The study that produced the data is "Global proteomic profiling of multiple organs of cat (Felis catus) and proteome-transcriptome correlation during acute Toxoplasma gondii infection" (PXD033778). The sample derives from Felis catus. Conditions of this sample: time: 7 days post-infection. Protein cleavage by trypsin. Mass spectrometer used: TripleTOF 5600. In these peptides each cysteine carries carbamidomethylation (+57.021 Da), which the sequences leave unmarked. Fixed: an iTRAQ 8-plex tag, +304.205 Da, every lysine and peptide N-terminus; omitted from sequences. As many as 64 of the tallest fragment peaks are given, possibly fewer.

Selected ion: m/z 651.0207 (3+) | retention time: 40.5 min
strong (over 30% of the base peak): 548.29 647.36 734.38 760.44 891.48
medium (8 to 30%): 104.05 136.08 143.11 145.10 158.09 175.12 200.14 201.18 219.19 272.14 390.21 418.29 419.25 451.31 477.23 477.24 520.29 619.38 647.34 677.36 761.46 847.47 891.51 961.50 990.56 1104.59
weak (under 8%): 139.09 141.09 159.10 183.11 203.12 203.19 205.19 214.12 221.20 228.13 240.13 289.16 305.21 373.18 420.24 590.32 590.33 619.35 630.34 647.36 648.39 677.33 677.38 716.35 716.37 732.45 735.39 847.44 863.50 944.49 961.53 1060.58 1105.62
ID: NEVLMVNIGSLSTGGR, probability 0.99
Modified residues: only the fixed ones
Theoretical neutral mass: 1950.0511 Da
Matched intensity: 74%
Cleavages seen: 14 of 15
Protein's organism: Felis catus
Precursor neutral mass: 1950.040 Da
Order not shown by the fragments: none
Ions assigned: y1 at 175.12, y3 at 289.16, y4 at 390.21, y5 at 477.24, y6 at 590.33, y7 at 677.36, y8 at 734.38, y9 at 847.47, y10 at 961.50, y11 at 1060.58, b1 at 419.25, b2 at 548.29, b3 at 647.36, b4 at 760.44, b5 at 891.48, b6 at 990.56, b7 at 1104.59, y1-NH3 at 158.09, y3-NH3 at 272.14, y4-NH3 at 373.18, y8-H2O at 716.37, y10-NH3 at 944.49, b3-NH3 at 630.34, a2 at 520.29, a3 at 619.38, a4 at 732.45, a5 at 863.50, int NI-CO at 200.14, int VN at 214.12, int NI at 228.13, immonium M at 104.05, whole tag at 305.21